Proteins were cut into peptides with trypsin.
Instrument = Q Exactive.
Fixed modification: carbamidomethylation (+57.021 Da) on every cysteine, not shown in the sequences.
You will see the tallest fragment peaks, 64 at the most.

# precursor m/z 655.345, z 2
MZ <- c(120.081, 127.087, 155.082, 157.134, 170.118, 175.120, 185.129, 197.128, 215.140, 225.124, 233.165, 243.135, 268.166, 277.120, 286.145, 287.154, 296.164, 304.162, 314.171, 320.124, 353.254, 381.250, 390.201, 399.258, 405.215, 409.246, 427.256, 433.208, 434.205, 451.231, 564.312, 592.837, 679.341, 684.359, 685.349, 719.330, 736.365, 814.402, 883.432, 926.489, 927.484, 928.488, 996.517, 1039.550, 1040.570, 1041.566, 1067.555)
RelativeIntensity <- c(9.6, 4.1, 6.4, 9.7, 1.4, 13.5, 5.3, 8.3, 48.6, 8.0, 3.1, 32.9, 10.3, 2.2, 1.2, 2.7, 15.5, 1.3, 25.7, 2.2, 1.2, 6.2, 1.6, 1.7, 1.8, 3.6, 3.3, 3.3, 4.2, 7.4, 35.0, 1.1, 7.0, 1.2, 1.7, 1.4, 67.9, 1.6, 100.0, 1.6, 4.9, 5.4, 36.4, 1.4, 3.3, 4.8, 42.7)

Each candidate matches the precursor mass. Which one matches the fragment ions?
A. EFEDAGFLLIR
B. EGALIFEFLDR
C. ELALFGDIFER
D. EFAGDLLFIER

Option C. Matches among the b and y ions: 2 for A, 2 for B, 12 for C and 4 for D.

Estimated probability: 0.99
Ions assigned: {"883.432": "y7", "736.365": "y6", "215.140": "a2", "1067.555": "y9", "996.517": "y8", "564.312": "y4", "243.135": "b2", "314.171": "b3", "296.164": "b3-H2O", "175.120": "y1", "157.134": "int. LA-CO", "120.081": "F immonium", "225.124": "b2-H2O", "451.231": "y3", "679.341": "y5", "185.129": "int. LA", "434.205": "y3-NH3", "409.246": "b4-H2O", "427.256": "b4", "433.208": "int. LFGD", "320.124": "int. FGD", "277.120": "int. FE", "399.258": "a4", "390.201": "int. IFE", "304.162": "y2"}